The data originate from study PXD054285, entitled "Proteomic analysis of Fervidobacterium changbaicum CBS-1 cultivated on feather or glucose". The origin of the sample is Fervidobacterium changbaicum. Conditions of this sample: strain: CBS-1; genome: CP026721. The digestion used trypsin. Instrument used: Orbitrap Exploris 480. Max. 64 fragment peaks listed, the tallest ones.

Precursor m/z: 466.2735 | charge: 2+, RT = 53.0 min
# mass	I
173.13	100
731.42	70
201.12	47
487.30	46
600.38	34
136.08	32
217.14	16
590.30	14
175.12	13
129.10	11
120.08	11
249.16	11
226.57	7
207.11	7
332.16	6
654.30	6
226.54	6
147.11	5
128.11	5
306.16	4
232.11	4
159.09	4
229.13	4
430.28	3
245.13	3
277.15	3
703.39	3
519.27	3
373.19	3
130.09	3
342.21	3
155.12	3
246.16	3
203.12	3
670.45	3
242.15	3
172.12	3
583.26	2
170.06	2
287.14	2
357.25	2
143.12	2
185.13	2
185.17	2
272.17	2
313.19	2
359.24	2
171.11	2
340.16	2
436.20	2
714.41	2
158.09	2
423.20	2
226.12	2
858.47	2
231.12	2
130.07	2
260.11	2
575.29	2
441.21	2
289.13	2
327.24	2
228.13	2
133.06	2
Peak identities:
| m/z | ion |
|---|---|
| 175.12 | y1 |
| 246.16 | y2 |
| 359.24 | y3 |
| 430.28 | y4 |
| 487.30 | y5 |
| 600.38 | y6 |
| 731.42 | y7 |
| 201.12 | b2 |
| 332.16 | b3 |
| 158.09 | y1-NH3 |
| 229.13 | y2-NH3 |
| 342.21 | y3-NH3 |
| 173.13 | a2 |
| 143.12 | LG-CO internal |
| 171.11 | LG internal |
| 185.13 | AI internal |
| 203.12 | VM-CO internal |
| 217.14 | ML-CO internal |
| 231.12 | VM internal |
| 242.15 | LGA internal |
| 245.13 | ML internal |
| 313.19 | GAIA internal |
| 373.19 | MLGA internal |
Suggested sequence: TVMLGAIAR
Certainty: 99%
Other candidates: n/a
Calculated monoisotopic mass: 930.5321 Da
Mass error: +0.4 ppm
Protein match: Pyruvate synthase (CBS1_03525, A0ABX5QQZ5)